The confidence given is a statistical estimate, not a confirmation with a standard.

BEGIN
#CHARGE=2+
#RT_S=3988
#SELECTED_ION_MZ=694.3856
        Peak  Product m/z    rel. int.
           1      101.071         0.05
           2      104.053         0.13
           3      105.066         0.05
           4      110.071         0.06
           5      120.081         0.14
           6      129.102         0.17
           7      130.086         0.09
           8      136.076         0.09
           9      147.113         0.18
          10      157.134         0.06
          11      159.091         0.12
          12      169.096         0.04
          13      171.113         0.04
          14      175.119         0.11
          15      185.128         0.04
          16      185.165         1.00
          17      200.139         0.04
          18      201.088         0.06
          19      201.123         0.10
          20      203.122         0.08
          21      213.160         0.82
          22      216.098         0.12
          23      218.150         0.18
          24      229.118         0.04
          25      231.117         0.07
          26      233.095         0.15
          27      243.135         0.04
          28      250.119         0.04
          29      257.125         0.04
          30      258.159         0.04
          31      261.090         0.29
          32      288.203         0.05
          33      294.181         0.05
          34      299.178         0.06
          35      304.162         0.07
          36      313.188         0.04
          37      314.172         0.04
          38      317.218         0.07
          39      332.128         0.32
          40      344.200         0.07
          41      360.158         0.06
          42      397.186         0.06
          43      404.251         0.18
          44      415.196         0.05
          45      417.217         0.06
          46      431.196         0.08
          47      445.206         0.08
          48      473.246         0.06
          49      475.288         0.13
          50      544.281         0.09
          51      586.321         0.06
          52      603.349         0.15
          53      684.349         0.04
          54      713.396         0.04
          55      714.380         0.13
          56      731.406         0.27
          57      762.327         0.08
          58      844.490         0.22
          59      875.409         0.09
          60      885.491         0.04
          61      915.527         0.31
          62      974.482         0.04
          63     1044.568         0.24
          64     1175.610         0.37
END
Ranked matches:
#1 IVMEAIQQASVAK (prob. 99%)
Modifications: none; Formula: C60H106N16O19S; Precursor mass error: +1.8 ppm; Share of listed intensity explained: 80%; Backbone bonds with an ion: 11 of 12; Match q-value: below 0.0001; Protein: Polyribonucleotide nucleotidyltransferase 1, mitochondrial (PNPT1, Q8TCS8); Position in protein: 570-582; Measured neutral mass: 1386.757 Da; Residues the ladder does not order: I1-V2
Ions assigned:
101.07 → immonium Q
104.05 → immonium M
129.10 → y1-H2O
130.09 → y1-NH3
147.11 → y1
157.13 → int. AI-CO
171.11 → int. VA
185.13 → int. AI
185.17 → a2
200.14 → y2-H2O
201.09 → int. EA
201.12 → y2-NH3
203.12 → int. VM-CO
213.16 → b2
218.15 → y2
231.12 → int. VM
233.10 → int. ME-CO
257.13 → int. QQ
261.09 → int. ME
313.19 → int. AIQ
314.17 → int. EAI
317.22 → y3
332.13 → int. MEA
344.20 → b3
360.16 → int. VME
404.25 → y4
415.20 → int. QQAS
431.20 → int. VMEA
473.25 → b4
475.29 → y5
544.28 → b5
586.32 → y6-NH3
603.35 → y6
713.40 → y7-H2O
714.38 → y7-NH3
731.41 → y7
844.49 → y8
915.53 → y9
1044.57 → y10
1175.61 → y11

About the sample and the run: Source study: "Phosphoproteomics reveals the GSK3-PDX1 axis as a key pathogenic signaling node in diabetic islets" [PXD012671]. The study covers Homo sapiens and Mus musculus. Experimental condition: material: pancreatic islets. The proteins had been digested by trypsin. Which instrument and fragmentation? Q Exactive and HCD.